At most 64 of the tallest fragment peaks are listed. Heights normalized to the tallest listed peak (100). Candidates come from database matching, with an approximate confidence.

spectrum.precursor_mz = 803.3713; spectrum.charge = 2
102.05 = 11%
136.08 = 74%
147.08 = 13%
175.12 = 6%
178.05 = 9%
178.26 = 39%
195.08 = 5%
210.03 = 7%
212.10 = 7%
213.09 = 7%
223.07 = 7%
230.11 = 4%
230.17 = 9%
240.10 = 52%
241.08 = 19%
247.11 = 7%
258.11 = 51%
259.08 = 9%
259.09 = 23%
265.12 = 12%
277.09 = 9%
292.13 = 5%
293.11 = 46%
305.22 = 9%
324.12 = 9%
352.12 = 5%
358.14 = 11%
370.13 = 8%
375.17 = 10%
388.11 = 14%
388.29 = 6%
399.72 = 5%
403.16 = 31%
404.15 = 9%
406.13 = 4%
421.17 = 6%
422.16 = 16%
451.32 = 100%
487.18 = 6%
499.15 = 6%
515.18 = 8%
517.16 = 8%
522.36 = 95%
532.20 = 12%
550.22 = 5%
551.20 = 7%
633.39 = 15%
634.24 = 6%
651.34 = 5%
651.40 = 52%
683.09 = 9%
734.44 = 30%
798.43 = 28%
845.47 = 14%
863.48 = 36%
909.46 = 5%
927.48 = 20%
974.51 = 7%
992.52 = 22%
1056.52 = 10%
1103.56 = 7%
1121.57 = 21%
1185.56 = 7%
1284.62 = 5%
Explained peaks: 451.32: y1 | 522.36: y2 | 651.40: y3 | 798.43: y4 | 927.48: y5 | 1056.52: y6 | 1185.56: y7 | 258.11: b2 | 421.17: b3 | 550.22: b4 | 633.39: y3-H2O | 734.44: y4-CH4SO | 863.48: y5-CH4SO | 909.46: y5-H2O | 992.52: y6-CH4SO | 1121.57: y7-CH4SO | 240.10: b2-H2O | 241.08: b2-NH3 | 403.16: b3-H2O | 404.15: b3-NH3 | 532.20: b4-H2O | 102.05: a1 | 230.11: a2 | 259.08: int. EM[Oxidation]-H2O | 259.09: int. EE | 265.12: int. YE-CO | 277.09: int. EM[Oxidation] | 292.13: int. QY | 293.11: int. YE | 388.11: int. EEM[Oxidation]-H2O | 406.13: int. EEM[Oxidation] | 422.16: int. YEE | 551.20: int. YEEE | 136.08: imm. Y | 305.22: tag ion
Candidate peptides:
- EQYEEEM[Oxidation]EAK[TMTpro], probability 99%
Theoretical neutral mass: 1604.7201 Da
Cleavages seen: 8 of 9
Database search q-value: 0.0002
Measured neutral mass: 1604.728 Da

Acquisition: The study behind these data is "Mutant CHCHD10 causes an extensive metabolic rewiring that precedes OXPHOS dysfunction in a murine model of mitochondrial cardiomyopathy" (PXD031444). The biological source of the sample is Mus musculus. Conditions of this sample: material: heart. The protease here was trypsin. Instrument used: Orbitrap Fusion Lumos. Fragmentation used: HCD.